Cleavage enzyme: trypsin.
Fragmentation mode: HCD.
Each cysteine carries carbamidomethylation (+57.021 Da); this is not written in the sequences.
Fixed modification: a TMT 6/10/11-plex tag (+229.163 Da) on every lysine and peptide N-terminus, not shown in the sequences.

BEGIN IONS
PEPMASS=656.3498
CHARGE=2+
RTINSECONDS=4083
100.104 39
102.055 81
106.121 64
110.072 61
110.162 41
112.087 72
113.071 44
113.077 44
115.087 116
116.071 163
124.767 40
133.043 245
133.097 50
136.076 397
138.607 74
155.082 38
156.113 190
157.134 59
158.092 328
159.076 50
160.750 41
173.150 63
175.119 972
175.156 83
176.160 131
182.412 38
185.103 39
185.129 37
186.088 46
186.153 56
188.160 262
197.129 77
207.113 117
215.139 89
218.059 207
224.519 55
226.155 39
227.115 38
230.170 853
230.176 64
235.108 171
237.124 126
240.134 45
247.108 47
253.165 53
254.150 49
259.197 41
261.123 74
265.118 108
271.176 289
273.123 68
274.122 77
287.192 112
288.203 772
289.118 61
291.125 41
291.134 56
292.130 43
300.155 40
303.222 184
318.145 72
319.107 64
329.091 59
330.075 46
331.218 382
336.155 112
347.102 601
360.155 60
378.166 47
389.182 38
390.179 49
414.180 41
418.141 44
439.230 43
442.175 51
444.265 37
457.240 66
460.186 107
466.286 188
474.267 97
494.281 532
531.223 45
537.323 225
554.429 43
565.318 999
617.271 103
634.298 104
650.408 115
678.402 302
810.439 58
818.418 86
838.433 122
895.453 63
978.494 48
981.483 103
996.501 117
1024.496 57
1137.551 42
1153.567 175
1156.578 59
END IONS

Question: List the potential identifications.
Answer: TYAICGEIR (firm)

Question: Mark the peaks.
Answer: 565.318 b3+; 175.119 y1+; 230.170 cleaved tag; 288.203 y2+; 347.102 internal-CGE; 494.281 b2+; 136.076 imm Y; 331.218 b1+; 158.092 y1-NH3+; 678.402 b4+; 271.176 y2-NH3+; 133.043 imm C(cam); 537.323 a3+; 218.059 internal-CG; 466.286 a2+; 303.222 a1+; 235.108 internal-YA; 838.433 b5+; 207.113 internal-YA-CO; 996.501 a7+; 650.408 a4+; 460.186 internal-ICGE; 634.298 y5+; 617.271 y5-NH3+; 981.483 y8+; 474.267 y4+; 818.418 y7+; 102.055 imm E; 274.122 internal-IC; 112.087 imm R-NH3; 457.240 y4-NH3+; 895.453 b6+; 329.091 internal-CGE-H2O; 157.134 internal-AI-CO; 810.439 a5+; 1024.496 b7+; 300.155 internal-GEI; 185.129 internal-AI

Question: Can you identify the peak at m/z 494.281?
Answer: For m/z 494.281, the assignment is b2+: the first 2 residues (TY), charge 1+.

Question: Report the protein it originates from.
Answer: Small ribosomal subunit protein eS21 (RpS21, O76927), residues 52 to 60; number of other genes with the same peptide: 1.

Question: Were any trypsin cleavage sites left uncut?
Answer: Count: 0.